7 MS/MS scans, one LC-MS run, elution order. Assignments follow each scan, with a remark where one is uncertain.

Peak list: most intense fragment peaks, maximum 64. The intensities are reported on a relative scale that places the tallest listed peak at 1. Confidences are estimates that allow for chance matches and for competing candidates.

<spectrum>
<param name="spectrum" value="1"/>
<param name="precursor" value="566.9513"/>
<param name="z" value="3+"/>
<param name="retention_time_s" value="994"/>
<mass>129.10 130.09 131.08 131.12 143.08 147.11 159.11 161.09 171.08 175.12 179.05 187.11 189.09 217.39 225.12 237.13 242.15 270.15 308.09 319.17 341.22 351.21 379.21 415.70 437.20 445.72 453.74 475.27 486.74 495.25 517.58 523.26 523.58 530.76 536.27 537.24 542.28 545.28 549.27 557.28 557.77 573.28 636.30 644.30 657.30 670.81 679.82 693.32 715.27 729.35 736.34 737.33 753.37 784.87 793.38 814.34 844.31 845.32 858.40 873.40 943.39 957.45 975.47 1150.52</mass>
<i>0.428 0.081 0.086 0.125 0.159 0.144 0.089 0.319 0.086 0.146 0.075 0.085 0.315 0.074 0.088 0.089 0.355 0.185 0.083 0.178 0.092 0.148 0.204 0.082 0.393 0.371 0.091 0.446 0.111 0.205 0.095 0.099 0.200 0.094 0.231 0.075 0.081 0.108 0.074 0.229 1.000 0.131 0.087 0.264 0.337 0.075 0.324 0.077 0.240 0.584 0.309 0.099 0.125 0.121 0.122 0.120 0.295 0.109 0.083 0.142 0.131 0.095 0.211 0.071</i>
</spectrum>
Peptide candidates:
  IQVAHEDSGREDKSK | high
Explained intensity: 24%
Backbone bonds with an ion: 6 of 14
Protein match: Cullin-7 (Cul7, Q8VE73)
Organism: Mus musculus
Identified fragments: 129.10: y1-H2O | 130.09: y1-NH3 | 147.11: y1 | 225.12: b2-NH3 | 242.15: b2 | 341.22: b3 | 453.74: y8²⁺ | 644.30: y11²⁺ | 670.81: y12-H2O²⁺ | 679.82: y12²⁺ | 729.35: y13²⁺ | 784.87: y14-NH3²⁺ | 793.38: b7 | 1150.52: y10

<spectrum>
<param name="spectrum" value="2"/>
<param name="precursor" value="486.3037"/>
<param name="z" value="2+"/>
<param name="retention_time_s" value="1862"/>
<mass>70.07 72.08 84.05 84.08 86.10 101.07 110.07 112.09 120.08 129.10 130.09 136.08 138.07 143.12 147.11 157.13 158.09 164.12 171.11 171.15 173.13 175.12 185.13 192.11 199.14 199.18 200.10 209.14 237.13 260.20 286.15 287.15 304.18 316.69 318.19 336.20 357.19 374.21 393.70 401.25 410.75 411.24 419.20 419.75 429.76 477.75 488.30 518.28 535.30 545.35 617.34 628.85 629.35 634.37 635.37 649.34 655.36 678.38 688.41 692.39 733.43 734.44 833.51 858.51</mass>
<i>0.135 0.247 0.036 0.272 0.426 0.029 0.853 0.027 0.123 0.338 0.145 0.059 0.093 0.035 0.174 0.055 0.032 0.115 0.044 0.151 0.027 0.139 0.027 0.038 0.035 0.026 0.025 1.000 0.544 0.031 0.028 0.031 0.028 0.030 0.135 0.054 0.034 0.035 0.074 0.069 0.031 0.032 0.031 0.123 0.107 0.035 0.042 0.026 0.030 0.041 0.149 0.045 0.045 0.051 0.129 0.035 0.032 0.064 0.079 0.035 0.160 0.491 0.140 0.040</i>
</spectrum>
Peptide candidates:
  LGISIRGGAK | high
Explained intensity: 23%
Backbone bonds with an ion: 5 of 9
Protein match: Protein scribble homolog (Scrib, Q80U72)
Organism: Mus musculus
Identified fragments: 84.08: immonium K-NH3 | 86.10: immonium L/I | 112.09: immonium R-NH3 | 129.10: y1-H2O | 130.09: y1-NH3 | 143.12: a2 | 147.11: y1 | 171.11: b2 | 401.25: y8²⁺ | 429.76: y9²⁺ | 488.30: y5 | 688.41: y7 | 858.51: y9
Probable co-eluting peptide: HVVFIAQR/2 at m/z 485.29, with 175.12: y1 | 237.13: b2 | 336.20: b3 | 374.21: y3 | 634.37: y5 | 733.43: y6

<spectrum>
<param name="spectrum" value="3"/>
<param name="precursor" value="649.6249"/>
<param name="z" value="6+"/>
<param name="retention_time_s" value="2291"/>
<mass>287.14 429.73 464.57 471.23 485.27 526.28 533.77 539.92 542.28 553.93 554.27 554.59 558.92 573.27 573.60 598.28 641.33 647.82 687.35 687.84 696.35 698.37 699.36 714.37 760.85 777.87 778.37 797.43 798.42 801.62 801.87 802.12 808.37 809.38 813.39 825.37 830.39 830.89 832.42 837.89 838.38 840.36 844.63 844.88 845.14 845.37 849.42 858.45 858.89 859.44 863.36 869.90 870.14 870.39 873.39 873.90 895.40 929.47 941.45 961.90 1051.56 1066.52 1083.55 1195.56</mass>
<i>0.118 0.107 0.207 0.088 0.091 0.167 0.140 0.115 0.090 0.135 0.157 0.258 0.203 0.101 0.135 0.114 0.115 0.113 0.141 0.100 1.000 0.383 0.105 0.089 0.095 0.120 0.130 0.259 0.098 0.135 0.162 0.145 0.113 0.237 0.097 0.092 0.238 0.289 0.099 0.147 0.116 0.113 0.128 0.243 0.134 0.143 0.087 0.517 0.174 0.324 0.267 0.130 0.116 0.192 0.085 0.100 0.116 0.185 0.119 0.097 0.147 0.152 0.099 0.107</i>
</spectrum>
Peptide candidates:
  SAEETGDARPETAMDHEHMTAAYPVEHSQLETHSK | low
Identified fragments: 464.57: y12³⁺ | 533.77: y9²⁺ | 598.28: y10²⁺ | 647.82: y11²⁺ | 687.35: y12-H2O²⁺ | 687.84: y12-NH3²⁺ | 696.35: y12²⁺ | 714.37: y6 | 777.87: y13²⁺ | 778.37: y13²⁺ isotope | 813.39: y14²⁺ | 929.47: y8 | 1066.52: y9 | 1195.56: y10

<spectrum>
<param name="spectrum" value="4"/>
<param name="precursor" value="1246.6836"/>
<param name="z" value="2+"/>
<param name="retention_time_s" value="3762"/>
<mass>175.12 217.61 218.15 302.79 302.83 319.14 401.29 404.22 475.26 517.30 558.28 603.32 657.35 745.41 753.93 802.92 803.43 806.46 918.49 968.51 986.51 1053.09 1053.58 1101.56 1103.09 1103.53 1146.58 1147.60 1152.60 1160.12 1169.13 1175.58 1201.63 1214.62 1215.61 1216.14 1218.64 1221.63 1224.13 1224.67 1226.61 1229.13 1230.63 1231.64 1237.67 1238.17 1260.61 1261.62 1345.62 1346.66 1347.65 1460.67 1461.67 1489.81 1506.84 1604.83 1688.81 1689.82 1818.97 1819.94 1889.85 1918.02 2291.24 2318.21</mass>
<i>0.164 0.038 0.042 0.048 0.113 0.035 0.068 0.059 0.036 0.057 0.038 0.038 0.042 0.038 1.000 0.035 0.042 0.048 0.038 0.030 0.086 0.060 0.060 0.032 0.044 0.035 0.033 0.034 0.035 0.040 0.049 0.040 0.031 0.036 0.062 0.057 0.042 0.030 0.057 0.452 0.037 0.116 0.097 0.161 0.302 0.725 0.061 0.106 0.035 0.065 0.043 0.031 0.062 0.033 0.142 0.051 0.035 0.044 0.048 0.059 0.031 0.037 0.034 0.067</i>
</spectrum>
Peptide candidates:
  TATNGLVTLDNTNLQIHRELLR | high
Explained intensity: 54%
Backbone bonds with an ion: 8 of 21
Protein match: HECT domain E3 ubiquitin protein ligase 4 (Hectd4, E9Q2E4)
Organism: Mus musculus
Identified fragments: 175.12: y1 | 401.29: y3 | 558.28: b6 | 657.35: b7 | 745.41: y12-NH3²⁺ | 753.93: y12²⁺ | 802.92: y13-NH3²⁺ | 806.46: y6-NH3 | 918.49: y15²⁺ | 968.51: b10-H2O | 986.51: b10 | 1053.09: y18²⁺ | 1103.09: b20²⁺ | 1201.63: b12 | 1237.67: prec-H2O²⁺ | 1238.17: prec-NH3²⁺ | 1489.81: y12-NH3 | 1506.84: y12 | 1604.83: y13-NH3 | 1818.97: y15-NH3 | 1918.02: y16-NH3 | 2318.21: b21

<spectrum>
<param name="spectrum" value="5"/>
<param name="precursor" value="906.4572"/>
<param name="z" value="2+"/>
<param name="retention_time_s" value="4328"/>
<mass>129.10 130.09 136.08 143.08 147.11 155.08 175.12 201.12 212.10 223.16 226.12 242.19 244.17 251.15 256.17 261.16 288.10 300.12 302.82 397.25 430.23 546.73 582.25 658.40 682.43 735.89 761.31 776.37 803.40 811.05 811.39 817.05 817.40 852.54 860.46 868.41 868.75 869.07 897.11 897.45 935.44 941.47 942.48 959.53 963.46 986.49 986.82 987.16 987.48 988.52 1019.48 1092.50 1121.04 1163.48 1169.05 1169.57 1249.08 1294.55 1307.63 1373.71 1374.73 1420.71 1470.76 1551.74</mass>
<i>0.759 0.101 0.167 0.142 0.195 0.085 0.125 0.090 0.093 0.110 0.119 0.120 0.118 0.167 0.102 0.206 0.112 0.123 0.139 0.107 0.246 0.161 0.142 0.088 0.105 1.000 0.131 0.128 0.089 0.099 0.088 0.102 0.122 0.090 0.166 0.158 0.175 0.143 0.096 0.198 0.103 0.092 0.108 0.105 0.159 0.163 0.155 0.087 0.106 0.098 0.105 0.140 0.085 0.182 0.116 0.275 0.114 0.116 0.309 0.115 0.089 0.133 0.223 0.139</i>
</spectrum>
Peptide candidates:
  RFGALLSDQGFDLMNK | high
Explained intensity: 26%
Backbone bonds with an ion: 7 of 15
Protein match: Cyclin-dependent kinase 11B (Cdk11b, P24788)
Organism: Mus musculus
Identified fragments: 129.10: y1-H2O | 130.09: y1-NH3 | 147.11: y1 | 261.16: y2 | 658.40: b6 | 776.37: b14²⁺ | 860.46: b8 | 897.45: prec-H2O²⁺ | 935.44: y8-NH3 | 988.52: b9 | 1307.63: b12 | 1420.71: b13 | 1551.74: b14

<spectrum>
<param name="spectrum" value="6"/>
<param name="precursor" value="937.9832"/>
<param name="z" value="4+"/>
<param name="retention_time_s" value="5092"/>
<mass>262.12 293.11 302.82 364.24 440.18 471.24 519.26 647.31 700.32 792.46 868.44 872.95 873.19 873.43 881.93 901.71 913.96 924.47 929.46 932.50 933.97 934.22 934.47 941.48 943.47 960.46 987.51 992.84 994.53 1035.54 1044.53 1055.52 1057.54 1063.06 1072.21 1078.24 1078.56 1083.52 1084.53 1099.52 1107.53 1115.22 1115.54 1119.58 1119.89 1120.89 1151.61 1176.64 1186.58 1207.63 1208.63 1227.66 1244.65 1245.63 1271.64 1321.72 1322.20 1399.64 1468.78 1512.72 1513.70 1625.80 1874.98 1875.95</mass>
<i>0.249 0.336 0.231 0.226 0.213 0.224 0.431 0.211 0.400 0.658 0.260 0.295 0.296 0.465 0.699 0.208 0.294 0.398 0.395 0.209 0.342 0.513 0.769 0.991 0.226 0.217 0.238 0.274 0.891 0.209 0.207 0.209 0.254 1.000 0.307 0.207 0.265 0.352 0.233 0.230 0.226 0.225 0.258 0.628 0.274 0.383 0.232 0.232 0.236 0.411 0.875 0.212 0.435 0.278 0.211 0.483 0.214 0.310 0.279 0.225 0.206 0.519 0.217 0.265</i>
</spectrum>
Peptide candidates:
  FNKEQQNAFYEILHLPNLTEEQRNGFIQSLK | high
Explained intensity: 26%
Backbone bonds with an ion: 11 of 30
Protein match: Immunoglobulin G-binding protein A (spa, P38507)
Organism: Staphylococcus aureus
Identified fragments: 262.12: b2 | 364.24: int(ILH) | 440.18: int(FYE) | 519.26: b4 | 647.31: b5 | 700.32: b11²⁺ | 792.46: y7 | 873.43: b14-NH3²⁺ | 881.93: b14²⁺ | 960.46: b8 | 1107.53: b9 | 1321.72: y22²⁺ | 1399.64: b11 | 1512.72: b12 | 1625.80: b13 | 1875.95: b15

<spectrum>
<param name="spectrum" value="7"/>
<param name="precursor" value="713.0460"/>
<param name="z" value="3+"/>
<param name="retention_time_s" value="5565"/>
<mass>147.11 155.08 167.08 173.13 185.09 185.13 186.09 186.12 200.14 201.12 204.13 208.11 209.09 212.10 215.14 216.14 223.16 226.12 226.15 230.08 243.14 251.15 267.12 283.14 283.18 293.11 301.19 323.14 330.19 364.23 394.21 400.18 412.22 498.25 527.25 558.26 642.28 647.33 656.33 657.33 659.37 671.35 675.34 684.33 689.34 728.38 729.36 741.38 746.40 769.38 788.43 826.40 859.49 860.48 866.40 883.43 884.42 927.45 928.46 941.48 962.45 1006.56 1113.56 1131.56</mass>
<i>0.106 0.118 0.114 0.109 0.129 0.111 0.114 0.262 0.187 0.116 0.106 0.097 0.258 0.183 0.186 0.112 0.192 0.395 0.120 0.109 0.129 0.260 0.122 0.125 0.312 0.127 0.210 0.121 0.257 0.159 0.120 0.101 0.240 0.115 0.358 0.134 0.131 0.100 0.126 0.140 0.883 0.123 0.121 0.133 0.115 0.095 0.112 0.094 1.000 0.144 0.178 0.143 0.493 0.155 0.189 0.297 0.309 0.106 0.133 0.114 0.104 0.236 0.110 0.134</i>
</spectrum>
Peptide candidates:
  VSLDM(ox)LLGTGQFLSPSSQIK | high
Explained intensity: 31%
Backbone bonds with an ion: 7 of 19
Protein match: BC005685 protein (BC005685, Q99J11)
Organism: Mus musculus
Identified fragments: 147.11: y1 | 330.19: y6²⁺ | 400.18: int(PSSQ) | 657.33: b6-H2O | 659.37: y6 | 675.34: b6 | 746.40: y7 | 788.43: b7 | 859.49: y8 | 1006.56: y9 | 1113.56: b11-H2O | 1131.56: b11

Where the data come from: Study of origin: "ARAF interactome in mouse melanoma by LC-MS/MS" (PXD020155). The sample analysed here came from Mus musculus. The study asks which proteins bind ARAF in NRAS-mutated mouse melanoma cells. Endogenous ARAF was immunoprecipitated from ARAF-only cells (BRAF and CRAF double knockout, 5 replicates) and from control cells with shRNA knockdown of ARAF (4 replicates). The immune complexes were compared by label-free quantitative LC-MS/MS. The proteins were cleaved with trypsin. Instrument used: Q Exactive HF-X. Fragmentation used: HCD.